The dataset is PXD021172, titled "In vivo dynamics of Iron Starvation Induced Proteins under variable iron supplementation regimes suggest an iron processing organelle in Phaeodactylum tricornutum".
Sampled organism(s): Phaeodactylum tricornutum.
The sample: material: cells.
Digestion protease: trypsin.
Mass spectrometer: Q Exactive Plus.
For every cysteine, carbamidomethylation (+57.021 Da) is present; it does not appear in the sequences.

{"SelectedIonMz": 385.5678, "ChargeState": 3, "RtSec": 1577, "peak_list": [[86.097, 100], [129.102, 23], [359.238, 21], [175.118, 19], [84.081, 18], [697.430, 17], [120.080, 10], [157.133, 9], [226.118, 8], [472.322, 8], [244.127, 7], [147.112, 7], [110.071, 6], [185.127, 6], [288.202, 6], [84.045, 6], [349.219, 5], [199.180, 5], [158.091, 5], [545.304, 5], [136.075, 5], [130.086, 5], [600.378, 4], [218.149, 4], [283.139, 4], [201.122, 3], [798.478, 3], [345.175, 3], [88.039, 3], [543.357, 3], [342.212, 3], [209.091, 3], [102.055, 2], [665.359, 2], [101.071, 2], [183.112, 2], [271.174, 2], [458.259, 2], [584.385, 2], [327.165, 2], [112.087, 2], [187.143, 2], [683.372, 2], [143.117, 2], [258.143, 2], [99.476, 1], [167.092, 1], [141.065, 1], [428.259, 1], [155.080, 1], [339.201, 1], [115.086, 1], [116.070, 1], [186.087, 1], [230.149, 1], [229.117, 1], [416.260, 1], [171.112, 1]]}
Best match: LDKTPGAIALR - 0.99
PTMs: none | Precursor error: -0.3 ppm | Matched intensity: 72% | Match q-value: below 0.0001 | Observed mass: 1153.682 Da
Explained peaks: 84.081 imm(K-NH3), 86.097 imm(L/I), 88.039 imm(D), 112.087 imm(R-NH3), 155.080 int PG, 157.133 int AI-CO, 158.091 y1-NH3, 175.118 y1, 185.127 int AI, 201.122 a2, 226.118 int PGA, 229.117 b2, 230.149 int KT, 244.127 int DK, 271.174 y2-NH3, 288.202 y2, 327.165 int TPGA, 339.201 b3-H2O, 342.212 y3-NH3, 345.175 int DKT, 349.219 y7^2, 359.238 y3, 458.259 b4, 472.322 y4, 543.357 y5, 600.378 y6, 665.359 b7-H2O, 683.372 b7, 697.430 y7, 798.478 y8